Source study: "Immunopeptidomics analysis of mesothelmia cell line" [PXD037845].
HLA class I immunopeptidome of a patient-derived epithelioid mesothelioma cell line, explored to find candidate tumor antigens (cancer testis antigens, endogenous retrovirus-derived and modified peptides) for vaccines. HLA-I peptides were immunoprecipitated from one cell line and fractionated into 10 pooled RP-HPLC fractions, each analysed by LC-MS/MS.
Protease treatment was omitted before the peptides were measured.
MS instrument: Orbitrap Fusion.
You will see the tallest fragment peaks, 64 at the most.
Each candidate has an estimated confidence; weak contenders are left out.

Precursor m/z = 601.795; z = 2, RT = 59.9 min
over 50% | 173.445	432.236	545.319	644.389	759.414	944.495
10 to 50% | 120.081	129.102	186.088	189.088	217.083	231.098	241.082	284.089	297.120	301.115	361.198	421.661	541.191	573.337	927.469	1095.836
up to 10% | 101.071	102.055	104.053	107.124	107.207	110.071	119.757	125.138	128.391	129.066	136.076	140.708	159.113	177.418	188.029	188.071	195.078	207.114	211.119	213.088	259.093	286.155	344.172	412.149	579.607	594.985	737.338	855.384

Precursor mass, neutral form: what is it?
Result 1201.575 Da; calc: (m/z − 1.00728) × 2.

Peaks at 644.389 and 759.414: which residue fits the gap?
The match is aspartate (D): gap 115.025, residue mass 115.027.

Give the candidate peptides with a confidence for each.
EEGQDVLARW [99%]

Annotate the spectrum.
361.198 = y2; 432.236 = y3; 545.319 = y4; 644.389 = y5; 759.414 = y6; 944.495 = y8; 259.093 = b2; 344.172 = y2-NH3; 927.469 = y8-NH3; 241.082 = b2-H2O; 541.191 = b5-H2O; 102.055 = a1; 231.098 = a2; 186.088 = internal GQ; 301.115 = internal GQD; 101.071 = Q immonium

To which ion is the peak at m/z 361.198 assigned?
The ion y2 gives the peak at m/z 361.198; it corresponds to the last 2 residues (RW), charge 1+.